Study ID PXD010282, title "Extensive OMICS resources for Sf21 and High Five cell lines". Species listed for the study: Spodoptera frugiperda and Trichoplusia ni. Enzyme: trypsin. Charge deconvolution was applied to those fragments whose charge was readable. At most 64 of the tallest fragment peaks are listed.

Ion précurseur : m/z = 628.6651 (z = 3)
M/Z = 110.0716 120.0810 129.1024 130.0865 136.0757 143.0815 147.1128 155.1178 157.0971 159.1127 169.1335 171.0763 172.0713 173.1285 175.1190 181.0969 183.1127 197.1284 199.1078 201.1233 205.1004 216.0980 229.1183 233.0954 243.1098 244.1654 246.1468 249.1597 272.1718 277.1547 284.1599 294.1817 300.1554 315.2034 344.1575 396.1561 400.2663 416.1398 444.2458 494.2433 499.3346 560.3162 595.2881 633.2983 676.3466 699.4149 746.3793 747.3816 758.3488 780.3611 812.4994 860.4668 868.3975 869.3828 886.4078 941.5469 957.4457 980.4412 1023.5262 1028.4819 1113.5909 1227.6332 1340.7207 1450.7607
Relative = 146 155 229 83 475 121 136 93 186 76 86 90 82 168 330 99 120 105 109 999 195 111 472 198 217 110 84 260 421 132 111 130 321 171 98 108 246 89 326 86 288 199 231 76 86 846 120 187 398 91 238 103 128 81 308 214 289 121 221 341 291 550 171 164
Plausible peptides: {"LSTNQINGDEIAEVKPR": "99%"}
Modifications: none
Molecular formula: C79H134N24O29
Calculated mass: 1882.9749 Da
Error: -0.7 ppm
Backbone bonds with an ion: 11 of 16
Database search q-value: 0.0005
Measured neutral mass: 1882.973 Da
Order not shown by the fragments: L1-S2, T3-Q5, G8-D9, A12-E13
Identified fragments: 201.1233: b2, 699.4149: y6, 1227.6332: y11, 272.1718: y2, 175.1190: y1, 300.1554: int(AEV), 1113.5909: y10, 499.3346: y4, 400.2663: y3, 812.4994: y7, 941.5469: y8, 1340.7207: y12, 173.1285: a2, 1450.7607: y13-H2O, 183.1127: b2-H2O, 284.1599: b3-H2O, 344.1575: int(TNQ), 416.1398: int(NGDE)